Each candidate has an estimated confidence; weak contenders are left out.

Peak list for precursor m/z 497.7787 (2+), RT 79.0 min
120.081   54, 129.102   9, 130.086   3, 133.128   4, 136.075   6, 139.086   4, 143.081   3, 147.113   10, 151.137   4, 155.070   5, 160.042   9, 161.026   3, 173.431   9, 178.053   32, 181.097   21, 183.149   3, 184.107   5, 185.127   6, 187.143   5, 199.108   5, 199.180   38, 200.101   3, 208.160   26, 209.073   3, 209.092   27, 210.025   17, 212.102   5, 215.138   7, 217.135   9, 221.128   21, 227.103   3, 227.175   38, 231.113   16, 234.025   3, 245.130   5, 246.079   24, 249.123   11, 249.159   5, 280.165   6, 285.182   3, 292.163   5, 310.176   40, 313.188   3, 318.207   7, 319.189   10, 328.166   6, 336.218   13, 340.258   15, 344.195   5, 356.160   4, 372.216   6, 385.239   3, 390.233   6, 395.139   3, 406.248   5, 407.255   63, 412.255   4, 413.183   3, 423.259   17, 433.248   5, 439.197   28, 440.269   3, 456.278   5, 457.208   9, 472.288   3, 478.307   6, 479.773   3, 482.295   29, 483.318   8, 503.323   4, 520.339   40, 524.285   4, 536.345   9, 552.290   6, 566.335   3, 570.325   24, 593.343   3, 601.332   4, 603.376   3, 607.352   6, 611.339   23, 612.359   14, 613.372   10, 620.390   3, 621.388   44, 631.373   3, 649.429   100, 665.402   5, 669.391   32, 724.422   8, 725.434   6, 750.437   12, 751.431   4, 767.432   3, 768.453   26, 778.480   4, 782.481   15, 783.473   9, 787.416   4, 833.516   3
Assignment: EPFTIAQGK(+4.03)
Confidence: 0.99
Lower-ranked matches: none found
Chemical formula: C45H67[2H]4N11O14
Precursor error: -0.5 ppm
Bond coverage: 7 of 8
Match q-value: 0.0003
Protein match: Protein DEK (DEK, P35659)
Residues: 76-84
Neutral mass: 993.543 Da
Assigned peaks: imm F at 120.081, y1-H2O at 133.128, y1 at 151.137, a2 at 199.108, y2 at 208.160, b2-H2O at 209.092, b2 at 227.103, int IAQ at 313.188, y3-H2O at 318.207, y3-NH3 at 319.189, y3 at 336.218, b3-H2O at 356.160, y4 at 407.255, b4-H2O at 457.208, y5 at 520.339, y6-H2O at 603.376, y6 at 621.388, y7-NH3 at 751.431, y7 at 768.453

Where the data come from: Derived from Homo sapiens. Sample details: strain: HEK293T; material: cells; extract: FLAG pull-down of PP7-tagged RNA. Proteolysis was carried out with trypsin. Precursors were fragmented using HCD; instrument: Orbitrap Fusion.